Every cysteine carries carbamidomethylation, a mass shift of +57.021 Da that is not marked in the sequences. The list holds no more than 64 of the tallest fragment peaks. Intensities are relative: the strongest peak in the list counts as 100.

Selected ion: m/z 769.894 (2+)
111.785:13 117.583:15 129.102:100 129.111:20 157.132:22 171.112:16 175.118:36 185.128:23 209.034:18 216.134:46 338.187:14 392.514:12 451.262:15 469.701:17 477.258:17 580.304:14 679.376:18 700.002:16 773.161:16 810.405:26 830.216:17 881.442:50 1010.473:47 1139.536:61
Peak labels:
157.13 a2
175.12 y1
185.13 b2
216.13 int. SK
338.19 y2
451.26 y3
580.30 y4
679.38 y5
810.41 y6
881.44 y7
1010.47 y8
1139.54 y9
Best match: IASKEEAMVEIYR
Chance of being right: 99%
PTMs: none | Chemical formula: C67H111N17O22S | Calculated monoisotopic mass: 1537.7810 Da | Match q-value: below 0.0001 | Neutral mass: 1537.773 Da | Order not fixed by the main ion series: I1-A2, S3-K4

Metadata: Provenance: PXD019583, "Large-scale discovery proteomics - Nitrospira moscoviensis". Organism: Nitrospira moscoviensis. The sample: run type: fraction series; strain: M-1; genome: NZ_CP011801.1; material: cells; medium: NOB mineral salts medium with nitrite; setting: membrane bioreactor, steady state; extract: soluble protein fraction, high pH reversed-phase fractionated; fraction: high pH fraction 8. Proteolysis was carried out with trypsin. MS/MS acquired on Q Exactive.